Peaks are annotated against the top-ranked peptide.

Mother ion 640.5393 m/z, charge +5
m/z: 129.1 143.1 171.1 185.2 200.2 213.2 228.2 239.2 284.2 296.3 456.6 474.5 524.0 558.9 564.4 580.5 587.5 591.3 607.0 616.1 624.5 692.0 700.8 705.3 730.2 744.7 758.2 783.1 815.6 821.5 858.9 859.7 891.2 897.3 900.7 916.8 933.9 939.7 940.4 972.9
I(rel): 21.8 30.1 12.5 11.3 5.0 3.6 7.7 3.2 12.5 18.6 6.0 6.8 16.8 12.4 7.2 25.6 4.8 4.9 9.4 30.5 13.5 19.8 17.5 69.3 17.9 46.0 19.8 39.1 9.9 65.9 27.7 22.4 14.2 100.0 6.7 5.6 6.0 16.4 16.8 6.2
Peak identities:
ion	m/z
y_4	591.3
y_4++	296.3
y_8++	474.5
y_9++ +V	524.0
y_10++ +L	580.5
y_11++ +A	616.1
y_16+++	624.5
y_18+++ +SD	692.0
y_20+++ +GT	744.7
y_22+++ +DD	821.5
y_23+++ +I	858.9
y_24+++ +N	897.3
y_25+++ +K	939.7
b_2 +AV	171.1
b_3 +I	284.2
b_17++	916.8
a_2	143.1
y_21+++ or b_15-NH3++	783.1
Match: AVIVKNIDDGTSDRPYSHALVAGIDRYPR
Estimated confidence: firm
PTMs: none
Formula: C140H224N42O44
Bond coverage: 15 of 28
Species: Homo sapiens
Neutral mass: 3197.660 Da
Stretches of unproven order: A1-V2, G10-T11, S12-D13, R14-S17, A22-D25, R26-R29

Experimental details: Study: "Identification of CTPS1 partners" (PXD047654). Sampled organism(s): Homo sapiens. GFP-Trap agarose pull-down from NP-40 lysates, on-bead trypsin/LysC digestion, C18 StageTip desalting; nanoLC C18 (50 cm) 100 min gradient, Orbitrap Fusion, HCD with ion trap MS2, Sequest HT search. Sample conditions: strain: HEK293T; material: cells; extract: GFP-Trap immunoprecipitate, on-bead tryptic digest. Enzyme: trypsin. Mass spectrometer Orbitrap Fusion, fragmentation HCD. Fragment masses are of low resolution, good to about 0.5 m/z.